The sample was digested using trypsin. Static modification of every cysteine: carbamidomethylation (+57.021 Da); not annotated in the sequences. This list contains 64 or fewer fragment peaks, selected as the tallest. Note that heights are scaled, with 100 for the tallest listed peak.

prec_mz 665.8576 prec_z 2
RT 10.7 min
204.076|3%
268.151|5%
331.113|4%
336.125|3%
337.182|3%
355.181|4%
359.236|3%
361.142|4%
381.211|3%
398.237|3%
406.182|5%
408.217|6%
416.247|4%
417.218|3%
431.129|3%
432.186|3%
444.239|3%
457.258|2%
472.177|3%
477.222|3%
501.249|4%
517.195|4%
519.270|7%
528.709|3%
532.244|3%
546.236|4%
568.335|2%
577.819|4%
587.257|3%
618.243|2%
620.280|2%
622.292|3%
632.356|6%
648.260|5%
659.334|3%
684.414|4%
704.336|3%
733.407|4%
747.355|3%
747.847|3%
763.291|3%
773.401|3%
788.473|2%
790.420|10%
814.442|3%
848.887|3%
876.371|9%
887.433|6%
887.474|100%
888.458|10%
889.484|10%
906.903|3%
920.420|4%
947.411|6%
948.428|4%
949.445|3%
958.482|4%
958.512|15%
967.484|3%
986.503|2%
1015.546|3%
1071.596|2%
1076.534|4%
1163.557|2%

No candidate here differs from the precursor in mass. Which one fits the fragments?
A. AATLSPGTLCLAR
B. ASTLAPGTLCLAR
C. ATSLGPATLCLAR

Answer B: ASTLAPGTLCLAR. Tally of matched b and y ions: 7 for A, 9 for B and 6 for C.

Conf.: almost certain
Identified fragments:
y(3)+: 359.236
y(4)+: 519.270
y(5)+: 632.356
y(6)+: 733.407
y(7)+: 790.420
y(8)+: 887.474
y(9)+: 958.512
y(10)+: 1071.596
b(5)+: 444.239
y(7)-NH3+: 773.401
y(11)-H2O++: 577.819
a(5)+: 416.247